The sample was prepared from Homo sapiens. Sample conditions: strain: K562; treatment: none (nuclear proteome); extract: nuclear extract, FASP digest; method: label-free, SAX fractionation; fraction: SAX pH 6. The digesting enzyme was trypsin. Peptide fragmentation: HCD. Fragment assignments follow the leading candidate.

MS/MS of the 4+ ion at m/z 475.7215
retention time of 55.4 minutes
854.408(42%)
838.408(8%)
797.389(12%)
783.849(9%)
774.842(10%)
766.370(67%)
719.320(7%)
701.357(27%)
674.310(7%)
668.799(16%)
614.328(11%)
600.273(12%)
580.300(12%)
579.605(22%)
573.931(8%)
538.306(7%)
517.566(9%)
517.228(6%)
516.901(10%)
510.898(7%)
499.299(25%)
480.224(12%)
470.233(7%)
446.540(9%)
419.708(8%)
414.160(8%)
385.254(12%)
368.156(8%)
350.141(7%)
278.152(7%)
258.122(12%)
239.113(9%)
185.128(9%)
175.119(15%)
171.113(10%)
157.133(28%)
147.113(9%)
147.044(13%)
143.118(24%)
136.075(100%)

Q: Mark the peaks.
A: 175.119 [y1 +R]; 385.254 [y3 +PL]; 499.299 [y4 +N]; 614.328 [y5 +D]; 701.357 [y6 +S]; 838.408 [y7 +H]; 419.708 [y7++]; 470.233 [y8++ +T]; 668.799 [y11++ +HME]; 719.320 [y12++ +T]; 783.849 [y13++ +E]; 579.605 [y15+++ +GL]; 600.273 [b10++]; 774.842 [y13-H2O++]; 143.118 [int(GL-CO)]; 171.113 [int(GL)]; 239.113 [int(TH)]; 368.156 [int(ETH)]; 414.160 [int(SDNP)]; 136.075 [Imm-Y]

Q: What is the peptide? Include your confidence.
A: YGLETHMETHSDNPLR, 99%

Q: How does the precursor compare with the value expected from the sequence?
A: -0.6 ppm, based on a calculated m/z of 475.7218.

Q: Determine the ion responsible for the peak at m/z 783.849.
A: Ion: y13++. m/z: 783.849. Corresponds to the last 13 residues (ETHMETHSDNPLR), charge 2+.

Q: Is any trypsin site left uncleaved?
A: No, none.

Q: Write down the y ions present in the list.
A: y1, y3, y4, y5, y6, y7, y8, y11, y12, y13 and y15.